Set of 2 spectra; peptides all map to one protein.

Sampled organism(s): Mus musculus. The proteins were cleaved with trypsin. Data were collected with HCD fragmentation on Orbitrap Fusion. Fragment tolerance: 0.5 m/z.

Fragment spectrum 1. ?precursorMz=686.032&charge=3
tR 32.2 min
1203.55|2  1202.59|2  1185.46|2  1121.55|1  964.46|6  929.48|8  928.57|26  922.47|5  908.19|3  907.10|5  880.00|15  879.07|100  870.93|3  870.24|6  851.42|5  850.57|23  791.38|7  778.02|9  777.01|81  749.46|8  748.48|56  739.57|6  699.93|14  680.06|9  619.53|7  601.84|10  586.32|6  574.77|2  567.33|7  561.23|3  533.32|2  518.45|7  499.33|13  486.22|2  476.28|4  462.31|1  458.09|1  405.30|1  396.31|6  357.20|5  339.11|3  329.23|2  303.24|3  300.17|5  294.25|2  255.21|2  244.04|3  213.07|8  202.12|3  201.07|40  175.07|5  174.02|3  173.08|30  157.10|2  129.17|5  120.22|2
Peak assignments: 120.22: imm. F | 157.10: y1-H2O | 173.08: a2 | 175.07: y1 | 201.07: b2 | 300.17: b3 | 329.23: a4 | 339.11: b4-H2O | 357.20: b4 | 499.33: y13+++ | 533.32: a6 | 601.84: y10++ | 680.06: prec-H2O+++ | 699.93: y12++ | 748.48: y13++ or b15++ | 777.01: y14++ | 791.38: y6 | 850.57: y15++ | 879.07: y16++ | 928.57: y17++ | 1202.59: y10 | 1203.55: y10 iso1
Shortlist:
1. SLVGFGPPVPAKDTETRER | 99%

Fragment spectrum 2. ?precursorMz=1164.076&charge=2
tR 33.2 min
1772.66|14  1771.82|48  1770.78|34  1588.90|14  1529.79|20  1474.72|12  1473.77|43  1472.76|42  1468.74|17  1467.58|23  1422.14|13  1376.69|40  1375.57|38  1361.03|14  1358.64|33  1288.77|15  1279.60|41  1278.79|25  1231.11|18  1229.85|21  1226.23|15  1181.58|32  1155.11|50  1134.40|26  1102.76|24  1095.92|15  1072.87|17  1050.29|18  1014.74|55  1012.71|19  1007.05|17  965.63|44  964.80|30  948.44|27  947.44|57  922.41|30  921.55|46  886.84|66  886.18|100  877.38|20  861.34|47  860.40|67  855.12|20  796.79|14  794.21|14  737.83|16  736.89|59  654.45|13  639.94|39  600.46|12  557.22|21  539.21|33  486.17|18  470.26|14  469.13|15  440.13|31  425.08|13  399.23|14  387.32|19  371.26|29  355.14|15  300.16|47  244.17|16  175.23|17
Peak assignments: 175.23: y1 | 244.17: y2-H2O | 300.16: b3 | 371.26: a4 | 399.23: b4 | 486.17: b5 | 539.21: b6-H2O | 557.22: b6 | 600.46: y6 | 639.94: y12++ | 654.45: b7 | 736.89: y14++ | 794.21: y16++ | 860.40: y8 | 861.34: y8 iso1 | 886.18: y18++ | 921.55: y19++ | 947.44: y9 | 948.44: y9 iso1 | 1014.74: y21++ | 1155.11: prec-H2O++ | 1181.58: y11 | 1278.79: y12 | 1358.64: y13-NH3 | 1375.57: y13 | 1376.69: y13 iso1 | 1467.58: b16 | 1468.74: b16 iso1 | 1472.76: y14 | 1473.77: y14 iso1 | 1529.79: y15 | 1770.78: y18
Shortlist:
1. LADVSAPSGGPPPPHSPYSGPPSR | 99%

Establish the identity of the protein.
SRC kinase signaling inhibitor 1 (Srcin1, Q9QWI6).

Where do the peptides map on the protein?
LADVSAPSGGPPPPHSPYSGPPSR (544-567), SLVGFGPPVPAKDTETRER (617-635).

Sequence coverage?
Together they cover 43 out of 1250 residues (3%).